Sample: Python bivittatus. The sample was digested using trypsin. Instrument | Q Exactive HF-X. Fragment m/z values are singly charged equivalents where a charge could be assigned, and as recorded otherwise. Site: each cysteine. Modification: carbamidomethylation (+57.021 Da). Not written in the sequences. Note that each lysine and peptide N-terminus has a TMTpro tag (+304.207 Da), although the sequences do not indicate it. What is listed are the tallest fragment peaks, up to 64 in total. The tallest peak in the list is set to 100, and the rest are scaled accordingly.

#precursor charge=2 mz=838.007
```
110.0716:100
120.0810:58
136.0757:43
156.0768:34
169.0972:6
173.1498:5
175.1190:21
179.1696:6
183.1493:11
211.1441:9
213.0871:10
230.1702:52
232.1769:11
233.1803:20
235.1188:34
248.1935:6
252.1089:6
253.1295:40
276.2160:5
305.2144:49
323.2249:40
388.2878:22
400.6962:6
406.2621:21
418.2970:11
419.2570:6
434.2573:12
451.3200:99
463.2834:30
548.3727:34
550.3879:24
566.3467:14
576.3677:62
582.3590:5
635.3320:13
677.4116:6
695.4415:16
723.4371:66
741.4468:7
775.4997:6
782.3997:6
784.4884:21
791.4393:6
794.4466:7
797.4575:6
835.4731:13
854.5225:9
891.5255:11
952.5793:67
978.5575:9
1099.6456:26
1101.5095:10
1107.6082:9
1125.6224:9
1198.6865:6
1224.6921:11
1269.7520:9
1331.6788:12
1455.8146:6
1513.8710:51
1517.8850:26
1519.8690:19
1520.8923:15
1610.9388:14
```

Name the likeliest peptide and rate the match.
TGIFPASFVK
Certainty: 99%
Other contenders: none close

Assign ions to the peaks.
  451.32 y1
  550.39 y2
  784.49 y4
  952.58 y6
  1099.65 y7
  1269.75 y9
  406.26 b1
  463.28 b2
  576.37 b3
  723.44 b4
  891.53 b6
  978.56 b7
  1125.62 b8
  1224.69 b9
  419.26 y5-18^2
  1107.61 b8-18
  548.37 a3
  695.44 a4
  169.10 internal PA
  120.08 immonium F
  305.21 tag ion

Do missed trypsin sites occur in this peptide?
No site was missed.